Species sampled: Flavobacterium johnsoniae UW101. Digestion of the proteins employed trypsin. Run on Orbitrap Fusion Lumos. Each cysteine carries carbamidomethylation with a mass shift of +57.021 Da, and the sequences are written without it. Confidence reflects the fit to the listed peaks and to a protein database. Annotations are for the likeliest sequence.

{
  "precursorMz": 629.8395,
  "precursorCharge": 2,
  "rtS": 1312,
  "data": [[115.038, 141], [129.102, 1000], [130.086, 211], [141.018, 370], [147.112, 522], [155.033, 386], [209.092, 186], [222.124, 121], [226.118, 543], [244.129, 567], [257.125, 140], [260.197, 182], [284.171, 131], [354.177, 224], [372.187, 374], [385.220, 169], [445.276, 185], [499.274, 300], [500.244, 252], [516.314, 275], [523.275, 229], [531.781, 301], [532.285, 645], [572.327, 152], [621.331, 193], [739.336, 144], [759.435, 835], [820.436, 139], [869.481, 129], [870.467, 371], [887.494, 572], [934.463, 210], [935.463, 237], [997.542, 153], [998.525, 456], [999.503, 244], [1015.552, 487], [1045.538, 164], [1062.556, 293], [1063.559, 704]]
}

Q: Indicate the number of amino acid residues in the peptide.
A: 12 residues.

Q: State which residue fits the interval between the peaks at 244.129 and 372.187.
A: Gap of 128.058 observed, consistent with residue mass 128.059 for glutamine (Q).

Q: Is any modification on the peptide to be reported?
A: No, none to report.

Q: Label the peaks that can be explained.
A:
| m/z | ion |
|---|---|
| 129.10 | y1-H2O |
| 130.09 | y1-NH3 |
| 147.11 | y1 |
| 226.12 | b2-H2O |
| 244.13 | b2 |
| 257.13 | int QQ |
| 260.20 | y2 |
| 354.18 | b3-H2O |
| 372.19 | b3 |
| 385.22 | int KQQ |
| 445.28 | y4 |
| 499.27 | y10-H2O^2 |
| 500.24 | b4 |
| 516.31 | y5 |
| 572.33 | y11^2 |
| 621.33 | precursor-NH3^2 |
| 759.44 | y8 |
| 869.48 | y9-H2O |
| 870.47 | y9-NH3 |
| 887.49 | y9 |
| 997.54 | y10-H2O |
| 998.53 | y10-NH3 |
| 1015.55 | y10 |

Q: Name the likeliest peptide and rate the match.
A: DKQQGSVANAIK
Match confidence: secure
Other candidates: nothing close

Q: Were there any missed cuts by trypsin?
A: 1, after K2.

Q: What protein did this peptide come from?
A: MotA/TolQ/ExbB proton channel (Fjoh_0493, A5FMP4), residues 122 to 133.

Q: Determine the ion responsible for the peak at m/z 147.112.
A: For m/z 147.112, the assignment is y1: the last residue (K), charge 1+.

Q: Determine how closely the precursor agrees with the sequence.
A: The m/z should be 629.8411 in theory, so the error is -2.6 ppm.